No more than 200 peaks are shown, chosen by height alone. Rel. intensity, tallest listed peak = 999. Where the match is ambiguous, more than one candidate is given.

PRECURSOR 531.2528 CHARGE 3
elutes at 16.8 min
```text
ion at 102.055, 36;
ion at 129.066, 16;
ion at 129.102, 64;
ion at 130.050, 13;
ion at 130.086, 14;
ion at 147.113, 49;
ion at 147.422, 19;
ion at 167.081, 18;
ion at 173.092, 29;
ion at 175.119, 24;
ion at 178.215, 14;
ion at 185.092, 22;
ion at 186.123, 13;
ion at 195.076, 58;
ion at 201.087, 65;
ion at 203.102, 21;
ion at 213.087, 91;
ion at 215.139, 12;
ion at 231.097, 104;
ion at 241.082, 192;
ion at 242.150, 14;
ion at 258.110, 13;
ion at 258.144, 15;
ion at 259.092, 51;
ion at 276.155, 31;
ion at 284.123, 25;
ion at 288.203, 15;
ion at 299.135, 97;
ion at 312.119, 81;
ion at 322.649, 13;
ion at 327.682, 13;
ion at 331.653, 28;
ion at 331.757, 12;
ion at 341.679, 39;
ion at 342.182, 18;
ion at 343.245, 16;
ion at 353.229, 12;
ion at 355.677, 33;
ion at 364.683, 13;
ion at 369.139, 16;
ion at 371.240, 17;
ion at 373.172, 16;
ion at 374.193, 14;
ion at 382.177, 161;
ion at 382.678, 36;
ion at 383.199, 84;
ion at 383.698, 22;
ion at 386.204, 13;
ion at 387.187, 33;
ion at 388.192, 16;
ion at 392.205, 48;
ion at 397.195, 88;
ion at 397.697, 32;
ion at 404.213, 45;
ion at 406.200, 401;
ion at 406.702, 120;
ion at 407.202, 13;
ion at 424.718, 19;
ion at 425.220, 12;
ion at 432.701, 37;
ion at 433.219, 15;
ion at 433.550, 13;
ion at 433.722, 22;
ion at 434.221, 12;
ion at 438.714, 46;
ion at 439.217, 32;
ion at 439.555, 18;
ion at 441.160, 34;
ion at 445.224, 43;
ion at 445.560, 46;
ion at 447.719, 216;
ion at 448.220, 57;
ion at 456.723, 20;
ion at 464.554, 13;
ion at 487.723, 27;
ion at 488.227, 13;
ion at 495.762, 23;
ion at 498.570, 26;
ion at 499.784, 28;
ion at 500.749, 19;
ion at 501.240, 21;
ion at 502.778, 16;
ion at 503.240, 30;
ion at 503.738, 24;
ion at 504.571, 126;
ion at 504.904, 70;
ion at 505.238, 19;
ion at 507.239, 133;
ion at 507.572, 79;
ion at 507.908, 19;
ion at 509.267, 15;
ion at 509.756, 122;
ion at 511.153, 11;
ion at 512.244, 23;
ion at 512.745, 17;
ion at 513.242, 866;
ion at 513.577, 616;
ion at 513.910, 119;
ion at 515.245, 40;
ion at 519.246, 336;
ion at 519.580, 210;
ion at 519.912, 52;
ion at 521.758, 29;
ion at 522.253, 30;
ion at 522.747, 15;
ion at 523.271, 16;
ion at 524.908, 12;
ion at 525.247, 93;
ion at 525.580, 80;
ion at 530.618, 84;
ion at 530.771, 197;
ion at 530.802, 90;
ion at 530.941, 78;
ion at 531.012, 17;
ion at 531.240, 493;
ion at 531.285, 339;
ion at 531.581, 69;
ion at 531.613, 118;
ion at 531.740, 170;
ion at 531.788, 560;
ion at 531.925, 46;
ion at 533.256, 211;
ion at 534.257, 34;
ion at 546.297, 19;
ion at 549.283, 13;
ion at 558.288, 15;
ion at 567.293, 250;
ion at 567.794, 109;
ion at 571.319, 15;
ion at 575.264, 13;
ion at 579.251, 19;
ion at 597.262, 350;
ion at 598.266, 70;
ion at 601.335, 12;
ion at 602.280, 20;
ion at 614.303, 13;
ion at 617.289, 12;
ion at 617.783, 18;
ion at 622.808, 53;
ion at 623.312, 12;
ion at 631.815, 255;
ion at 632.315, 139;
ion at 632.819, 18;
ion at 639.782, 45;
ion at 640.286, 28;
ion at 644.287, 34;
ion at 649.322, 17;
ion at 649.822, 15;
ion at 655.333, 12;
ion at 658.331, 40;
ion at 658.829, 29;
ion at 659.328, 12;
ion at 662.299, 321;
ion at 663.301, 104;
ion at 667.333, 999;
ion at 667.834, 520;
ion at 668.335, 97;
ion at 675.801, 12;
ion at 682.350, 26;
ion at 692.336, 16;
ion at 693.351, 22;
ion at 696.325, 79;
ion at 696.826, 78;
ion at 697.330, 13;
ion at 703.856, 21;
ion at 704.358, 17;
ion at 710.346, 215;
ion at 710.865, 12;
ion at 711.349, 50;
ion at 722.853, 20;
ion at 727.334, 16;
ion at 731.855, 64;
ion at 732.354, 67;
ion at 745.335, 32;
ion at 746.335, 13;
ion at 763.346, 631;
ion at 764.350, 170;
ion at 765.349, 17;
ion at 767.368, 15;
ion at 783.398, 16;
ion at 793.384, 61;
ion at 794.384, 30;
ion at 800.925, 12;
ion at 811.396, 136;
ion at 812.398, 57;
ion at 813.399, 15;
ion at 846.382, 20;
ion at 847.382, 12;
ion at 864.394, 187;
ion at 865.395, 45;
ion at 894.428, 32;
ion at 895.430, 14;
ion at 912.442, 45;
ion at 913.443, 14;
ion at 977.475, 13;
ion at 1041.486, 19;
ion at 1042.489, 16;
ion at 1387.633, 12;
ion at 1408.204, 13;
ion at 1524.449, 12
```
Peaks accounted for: y1 = 147.113, y2 = 276.155, y3 = 404.213, y4 = 533.256, y5 = 662.299, y5++ = 331.653, y6 = 763.346, y6++ = 382.177, y7 = 864.394, y7++ = 432.701, y8 = 977.475, y9++ = 567.293, y10++ = 631.815, y11++ = 667.333, y11+++ = 445.224, y12++ = 731.855, b2 = 259.092, b6++ = 364.683, y1-H2O = 129.102, y1-NH3 = 130.086, y2-H2O = 258.144, y3-H2O = 386.204, y3-NH3 = 387.187, y4-H2O = 515.245, y5-H2O = 644.287, y5-H2O++ = 322.649, y6-H2O = 745.335, y6-H2O++ = 373.172, y7-H2O = 846.382, y9-H2O++ = 558.288, y10-H2O++ = 622.808, y11-H2O++ = 658.331, y12-H2O++ = 722.853, b2-H2O = 241.082, b3-H2O = 312.119, b4-H2O = 441.160, b5-H2O = 597.262, b5-H2O++ = 299.135, b6-H2O = 710.346, b6-H2O++ = 355.677, b7-H2O = 811.396, b7-H2O++ = 406.200, b8-H2O = 912.442, b8-H2O++ = 456.723, b9-H2O = 1041.486, a1 = 102.055, a2 = 231.097, precursor-H2O+++ = 525.247, EA-CO internal = 173.092, TT-H2O internal = 185.092, EA internal = 201.087, TT internal = 203.102, LT internal = 215.139, EQ internal = 258.110, RLT-H2O internal = 353.229, RLT internal = 371.240, y6++ M+1 = 382.678, y3-NH3 M+1 = 388.192, b7-H2O++ M+1 = 406.702, b7-H2O++ M+2 = 407.202, y11+++ M+1 = 445.560, precursor-H2O+++ M+1 = 525.580, y4 M+1 = 534.257, y9++ M+1 = 567.794, b5-H2O M+1 = 598.266, y10-H2O++ M+1 = 623.312, y10++ M+1 = 632.315, y10++ M+2 = 632.819, y11-H2O++ M+1 = 658.829, y11-H2O++ M+2 = 659.328, y5 M+1 = 663.301, y11++ M+1 = 667.834, y11++ M+2 = 668.335, b6-H2O M+1 = 711.349, y12++ M+1 = 732.354, y6-H2O M+1 = 746.335, y6 M+1 = 764.350, y6 M+2 = 765.349, b7-H2O M+1 = 812.398, b7-H2O M+2 = 813.399, y7-H2O M+1 = 847.382, y7 M+1 = 865.395, b8-H2O M+1 = 913.443, b9-H2O M+1 = 1042.489
Ranked matches:
1. EEAERLTTEEQEK (confidence 99%)
Modifications: none; Precursor mass error: -0.5 ppm; Matched intensity: 51%; Bond coverage: 12 of 12

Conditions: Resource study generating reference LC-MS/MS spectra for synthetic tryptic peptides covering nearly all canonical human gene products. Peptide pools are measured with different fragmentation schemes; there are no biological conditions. Sample conditions: run type: standard. MS2 fragmentation method: HCD. These are synthetic peptides, not a digest.